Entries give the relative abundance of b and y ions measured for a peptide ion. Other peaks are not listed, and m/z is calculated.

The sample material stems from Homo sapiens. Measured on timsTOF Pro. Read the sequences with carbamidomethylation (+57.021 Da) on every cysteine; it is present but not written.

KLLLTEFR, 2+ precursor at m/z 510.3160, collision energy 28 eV
322.187; 583 = y2,
355.270; 416 = b3,
468.354; 343 = b4,
552.278; 999 = y4,
665.362; 635 = y5,
778.446; 759 = y6,
891.530; 489 = y7

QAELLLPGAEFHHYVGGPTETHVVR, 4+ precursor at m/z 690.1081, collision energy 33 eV
306.185; 663 = y5²⁺,
329.146; 761 = b3,
373.256; 564 = y3,
469.756; 732 = y8²⁺,
510.315; 732 = y4,
526.778; 999 = y10²⁺,
555.314; 208 = b5,
611.362; 257 = y5,
726.373; 465 = y13²⁺,
822.472; 366 = b8,
841.453; 396 = y7,
868.437; 346 = y15²⁺,
910.460; 692 = b17²⁺,
932.958; 406 = y16²⁺,
938.505; 692 = y8,
958.986; 386 = b18²⁺,
996.987; 485 = y18²⁺,
1045.514; 485 = y19²⁺,
1052.548; 346 = y10,
1102.056; 455 = y20²⁺,
1314.680; 267 = y12

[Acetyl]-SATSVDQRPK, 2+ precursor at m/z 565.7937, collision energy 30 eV
302.135; 137 = b3,
400.267; 132 = y3,
528.325; 999 = y4,
643.352; 651 = y5,
742.421; 289 = y6,
829.453; 211 = y7,
887.422; 338 = b8,
930.500; 353 = y8

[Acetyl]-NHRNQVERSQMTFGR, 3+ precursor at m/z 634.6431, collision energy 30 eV
538.771; 999 = b8²⁺,
556.269; 757 = y9²⁺,
605.803; 913 = y10²⁺,
669.833; 143 = y11²⁺,
826.388; 599 = y7,
1111.531; 528 = y9,
1210.600; 157 = y10

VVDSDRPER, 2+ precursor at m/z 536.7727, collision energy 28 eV
304.162; 138 = y2,
401.203; 799 = b4,
401.214; 999 = y3,
557.315; 922 = y4,
672.331; 676 = b6,
898.427; 538 = b8,
973.470; 630 = y8

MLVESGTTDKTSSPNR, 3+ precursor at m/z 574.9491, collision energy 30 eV
289.162; 999 = y2,
617.296; 984 = b6,
625.800; 939 = b12²⁺,
625.802; 969 = y12²⁺,
690.323; 409 = y13²⁺,
717.843; 726 = b14²⁺,
718.344; 620 = b7

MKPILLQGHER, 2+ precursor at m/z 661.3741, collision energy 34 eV
260.143; 924 = b2,
441.220; 255 = y3,
498.242; 967 = y4,
626.300; 138 = y5,
696.448; 255 = b6,
739.385; 266 = y6,
852.469; 191 = y7,
965.553; 202 = y8,
1062.605; 999 = y9

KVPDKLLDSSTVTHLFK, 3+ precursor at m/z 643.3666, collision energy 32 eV
294.181; 143 = y2,
407.265; 268 = y3,
423.248; 103 = y7²⁺,
440.250; 289 = b4,
455.274; 64 = b8²⁺,
466.764; 71 = y8²⁺,
498.790; 353 = b9²⁺,
510.280; 96 = y9²⁺,
544.324; 75 = y4,
567.793; 296 = y10²⁺,
568.345; 178 = b5,
624.335; 182 = y11²⁺,
645.372; 196 = y5,
681.429; 118 = b6,
744.440; 310 = y6,
744.925; 118 = y13²⁺,
761.417; 189 = b14²⁺,
794.513; 64 = b7,
802.438; 260 = y14²⁺,
845.488; 264 = y7,
850.965; 999 = y15²⁺,
900.499; 239 = y16²⁺,
932.520; 128 = y8,
996.572; 203 = b9,
1019.552; 161 = y9,
1083.604; 82 = b10,
1134.579; 435 = y10,
1184.652; 36 = b11,
1247.663; 168 = y11,
1360.747; 71 = y12,
1384.768; 39 = b13

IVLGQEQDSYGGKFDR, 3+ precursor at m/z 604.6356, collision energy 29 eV
437.214; 234 = y3,
522.741; 513 = y9²⁺,
586.770; 486 = y10²⁺,
622.331; 405 = y5,
651.292; 297 = y11²⁺,
679.352; 189 = y6,
743.831; 405 = y13²⁺,
800.374; 999 = y14²⁺,
842.416; 297 = y7,
929.448; 216 = y8,
1044.474; 297 = y9,
1172.533; 90 = y10,
1301.576; 207 = y11